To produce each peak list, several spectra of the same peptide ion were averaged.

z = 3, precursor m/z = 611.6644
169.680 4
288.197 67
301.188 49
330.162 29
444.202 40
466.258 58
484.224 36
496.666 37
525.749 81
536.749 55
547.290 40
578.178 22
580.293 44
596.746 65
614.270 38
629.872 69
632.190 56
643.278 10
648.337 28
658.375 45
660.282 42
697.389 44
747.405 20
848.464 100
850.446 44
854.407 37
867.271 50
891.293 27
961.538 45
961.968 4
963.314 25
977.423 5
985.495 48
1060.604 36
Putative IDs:
- N[+0.9840]GVTATDLVLTVTQMLR (0.99)
Modifications: deamidation on N1; Backbone bonds with an ion: 9 of 16; Order taken from the database: N1-A5, T6-D7, Q14-M15, L16-R17
Peak annotations: 848.464 y7, 288.197 y2, 985.495 b10, 961.538 y8, 850.446 y16-H2O++, 660.282 b7, 444.202 b5, 547.290 y4, 854.407 b9-H2O, 1060.604 y9, 330.162 int TDL, 648.337 y5, 747.405 y6

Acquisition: The material is from Zea mays. The experiment used CID for fragmentation.